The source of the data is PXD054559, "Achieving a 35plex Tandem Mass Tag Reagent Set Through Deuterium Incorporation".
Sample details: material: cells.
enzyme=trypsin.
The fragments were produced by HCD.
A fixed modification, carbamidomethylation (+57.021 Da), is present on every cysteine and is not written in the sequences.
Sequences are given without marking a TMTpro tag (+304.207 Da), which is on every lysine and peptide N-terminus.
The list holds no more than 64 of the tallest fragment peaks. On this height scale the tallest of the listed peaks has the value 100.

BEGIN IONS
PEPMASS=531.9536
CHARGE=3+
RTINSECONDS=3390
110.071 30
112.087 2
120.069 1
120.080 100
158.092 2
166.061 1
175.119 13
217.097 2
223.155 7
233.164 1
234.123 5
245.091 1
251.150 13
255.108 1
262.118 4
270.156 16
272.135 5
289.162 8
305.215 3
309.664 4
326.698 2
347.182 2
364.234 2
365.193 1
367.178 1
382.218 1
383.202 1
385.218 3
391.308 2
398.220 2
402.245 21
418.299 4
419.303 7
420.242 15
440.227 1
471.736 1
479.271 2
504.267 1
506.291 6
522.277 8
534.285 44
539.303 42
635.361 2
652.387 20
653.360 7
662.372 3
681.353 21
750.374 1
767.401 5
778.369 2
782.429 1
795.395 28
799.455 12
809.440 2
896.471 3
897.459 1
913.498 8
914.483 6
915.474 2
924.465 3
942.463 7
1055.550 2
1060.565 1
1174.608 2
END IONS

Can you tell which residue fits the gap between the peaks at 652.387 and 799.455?
That is a gap of 147.068, so it matches phenylalanine (F) (residue mass 147.068).

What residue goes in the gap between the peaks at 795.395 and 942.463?
Between the peaks lies a gap of 147.068, matching phenylalanine (F), for which the residue mass is 147.068.

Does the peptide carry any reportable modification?
Modifications to report: none.

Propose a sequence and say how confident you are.
DNFNFLHLNR (99%)

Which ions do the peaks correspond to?
120.080  immonium F
534.285  b2
539.303  y4
110.071  immonium H
795.395  b4
681.353  b3
402.245  y3
652.387  y5
270.156  y4²⁺
420.242  b1
175.119  y1
251.150  int. LH
799.455  y6
289.162  y2
913.498  y7
522.277  y4-NH3
223.155  int. LH-CO
942.463  b5
506.291  a2
272.135  y2-NH3
767.401  a4
234.123  int. NF-CO
262.118  int. NF
305.215  cleaved tag
385.218  y3-NH3
896.471  y7-NH3
398.220  int. FLH
158.092  y1-NH3
112.087  immonium R-NH3
778.369  b4-NH3
364.234  int. LHL
635.361  y5-NH3
326.698  y5²⁺
1055.550  b6
1174.608  y9
1060.565  y8
365.193  int. HLN
782.429  y6-NH3

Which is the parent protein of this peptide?
ATPase family AAA domain-containing protein 2 (ATAD2, Q6PL18), residues 773 to 782.

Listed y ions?
y1, y2, y3, y4, y5, y6, y7, y8 and y9.

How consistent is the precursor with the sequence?
The theoretical value, m/z 531.9534, yields a relative error of +0.3 ppm.